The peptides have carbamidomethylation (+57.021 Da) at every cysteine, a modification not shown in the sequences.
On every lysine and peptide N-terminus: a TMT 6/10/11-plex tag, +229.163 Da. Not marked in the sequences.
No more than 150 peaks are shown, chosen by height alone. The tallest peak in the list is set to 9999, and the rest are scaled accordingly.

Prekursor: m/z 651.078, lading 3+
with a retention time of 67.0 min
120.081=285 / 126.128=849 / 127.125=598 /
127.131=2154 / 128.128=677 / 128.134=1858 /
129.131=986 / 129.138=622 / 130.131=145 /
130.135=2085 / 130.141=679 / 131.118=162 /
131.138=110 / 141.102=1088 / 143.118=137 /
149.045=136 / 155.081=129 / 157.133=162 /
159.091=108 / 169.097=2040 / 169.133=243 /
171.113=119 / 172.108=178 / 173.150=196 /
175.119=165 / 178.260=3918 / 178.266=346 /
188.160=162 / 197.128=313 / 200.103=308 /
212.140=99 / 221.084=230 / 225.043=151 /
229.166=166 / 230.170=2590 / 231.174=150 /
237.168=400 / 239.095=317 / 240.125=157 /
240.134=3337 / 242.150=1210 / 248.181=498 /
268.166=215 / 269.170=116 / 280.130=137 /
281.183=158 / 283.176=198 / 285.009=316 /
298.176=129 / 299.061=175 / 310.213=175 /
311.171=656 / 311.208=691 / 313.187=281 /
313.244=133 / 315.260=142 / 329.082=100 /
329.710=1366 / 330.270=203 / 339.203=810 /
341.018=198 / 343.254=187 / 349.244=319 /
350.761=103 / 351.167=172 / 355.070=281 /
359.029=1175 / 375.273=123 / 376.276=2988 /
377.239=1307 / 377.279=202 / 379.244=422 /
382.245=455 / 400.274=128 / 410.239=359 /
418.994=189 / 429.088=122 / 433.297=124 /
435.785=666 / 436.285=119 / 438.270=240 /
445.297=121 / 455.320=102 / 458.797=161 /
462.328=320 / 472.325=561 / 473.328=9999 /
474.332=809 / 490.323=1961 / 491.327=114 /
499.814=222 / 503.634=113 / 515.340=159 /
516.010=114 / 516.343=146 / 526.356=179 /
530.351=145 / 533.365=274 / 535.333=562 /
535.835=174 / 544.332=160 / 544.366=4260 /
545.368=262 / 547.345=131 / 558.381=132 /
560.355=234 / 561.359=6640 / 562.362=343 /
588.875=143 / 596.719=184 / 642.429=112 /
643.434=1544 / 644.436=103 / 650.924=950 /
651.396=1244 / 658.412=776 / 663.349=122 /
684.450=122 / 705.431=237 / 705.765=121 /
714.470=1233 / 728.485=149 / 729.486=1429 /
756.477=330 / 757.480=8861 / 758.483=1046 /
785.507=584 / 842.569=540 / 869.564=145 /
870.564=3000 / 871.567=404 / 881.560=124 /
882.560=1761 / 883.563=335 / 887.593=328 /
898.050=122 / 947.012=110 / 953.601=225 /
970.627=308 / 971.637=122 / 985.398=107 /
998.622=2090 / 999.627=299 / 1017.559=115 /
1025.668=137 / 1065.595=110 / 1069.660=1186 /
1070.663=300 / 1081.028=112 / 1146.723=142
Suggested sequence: FIAPVLQAPAAVAPK
Chance of being right: 0.99
Molecular formula: C88[13C]8H157N19[15N]2O21
Calculated monoisotopic mass: 1950.2072 Da
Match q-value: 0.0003
Neutral mass: 1950.212 Da
Fragment annotation: 120.081 -> F immonium | 126.128 -> tag reporter | 127.125 -> tag reporter | 127.131 -> tag reporter | 128.128 -> tag reporter | 128.134 -> tag reporter | 129.131 -> tag reporter | 129.138 -> tag reporter | 130.131 -> tag reporter | 130.135 -> tag reporter | 130.141 -> tag reporter | 131.138 -> tag reporter | 141.102 -> internal AP-CO | 143.118 -> internal AV-CO | 169.097 -> internal AP | 169.133 -> internal PV-CO | 171.113 -> internal AV | 172.108 -> internal QA-CO | 197.128 -> internal PV | 200.103 -> internal QA | 230.170 -> cleaved tag | 231.174 -> cleaved tag 13C | 237.168 -> y2²⁺ | 240.134 -> internal APA | 242.150 -> internal LQ | 268.166 -> internal APV | 310.213 -> internal PVL | 311.171 -> internal APAA | 313.187 -> internal LQA | 339.203 -> internal PAAV | 349.244 -> a1 | 376.276 -> y1 | 377.239 -> b1 | 377.279 -> y1 13C | 410.239 -> internal LQAP | 438.270 -> internal PVLQ | 455.320 -> y2-H2O | 462.328 -> a2 | 473.328 -> y2 | 474.332 -> y2 13C | 490.323 -> b2 | 491.327 -> b2 13C | 526.356 -> y3-H2O | 533.365 -> a3 | 544.366 -> y3 | 545.368 -> y3 13C | 561.359 -> b3 | 562.362 -> b3 13C | 643.434 -> y4 | 644.436 -> y4 13C | 658.412 -> b4 | 714.470 -> y5 | 729.486 -> a5 | 757.480 -> b5 | 758.483 -> b5 13C | 785.507 -> y6 | 842.569 -> a6 | 870.564 -> b6 | 871.567 -> b6 13C | 882.560 -> y7 | 883.563 -> y7 13C | 953.601 -> y8 | 970.627 -> a7 | 971.637 -> a7 13C | 998.622 -> b7 | 999.627 -> b7 13C | 1069.660 -> b8 | 1070.663 -> b8 13C

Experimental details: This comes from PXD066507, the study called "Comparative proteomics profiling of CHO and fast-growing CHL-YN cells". The analysed material came from Cricetulus griseus. Conditions of this sample: tmt channels: CHO-K1-IgG cells, CHL-YN-IgG cells, lung tissue (triplicates); fraction: 23. Protein digestion was performed with trypsin. Acquired on Orbitrap Fusion Lumos with HCD.